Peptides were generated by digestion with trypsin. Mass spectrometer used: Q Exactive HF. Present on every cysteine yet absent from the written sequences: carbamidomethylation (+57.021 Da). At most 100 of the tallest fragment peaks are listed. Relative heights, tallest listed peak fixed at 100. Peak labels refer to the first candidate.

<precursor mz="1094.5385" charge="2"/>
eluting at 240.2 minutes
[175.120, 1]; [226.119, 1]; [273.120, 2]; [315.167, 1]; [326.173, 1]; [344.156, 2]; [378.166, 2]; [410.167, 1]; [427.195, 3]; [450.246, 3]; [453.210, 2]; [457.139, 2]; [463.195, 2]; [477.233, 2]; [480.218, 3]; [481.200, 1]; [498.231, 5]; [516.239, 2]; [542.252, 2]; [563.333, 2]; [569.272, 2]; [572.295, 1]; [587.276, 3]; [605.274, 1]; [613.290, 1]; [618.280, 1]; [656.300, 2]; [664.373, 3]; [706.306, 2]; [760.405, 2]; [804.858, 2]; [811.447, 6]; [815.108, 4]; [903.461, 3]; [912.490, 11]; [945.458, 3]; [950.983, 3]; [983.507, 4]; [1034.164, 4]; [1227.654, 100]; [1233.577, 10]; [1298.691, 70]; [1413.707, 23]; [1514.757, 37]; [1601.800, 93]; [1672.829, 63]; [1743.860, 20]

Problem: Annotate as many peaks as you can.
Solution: 175.120 (y1 +R), 450.246 (y3 +FQ), 563.333 (y4 +L), 664.373 (y5 +T), 811.447 (y6 +F), 912.490 (y7 +T), 1227.654 (y10 +PFA), 1298.691 (y11 +A), 1413.707 (y12 +D), 1514.757 (y13 +T), 1601.800 (y14 +S), 1672.829 (y15 +A), 1743.860 (y16 +A), 273.120 (b3 +SGQ), 344.156 (b4 +A), 516.239 (b6 +TA), 587.276 (b7 +A), 427.195 (b5-H2O), 498.231 (b6-H2O), 569.272 (b7-H2O), 656.300 (b8-H2O), 315.167 (int. ATAA)

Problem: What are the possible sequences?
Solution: SGQATAASTDAPFATFTLFQR
Estimated probability: 99%
Alternative assignments: none in contention

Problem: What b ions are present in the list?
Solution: b3, b4, b6 and b7.

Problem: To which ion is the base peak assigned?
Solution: The peak at m/z 1227.654 is the ion y10, which here means the last 10 residues (PFATFTLFQR), charge 1+.

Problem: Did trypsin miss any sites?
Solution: Zero.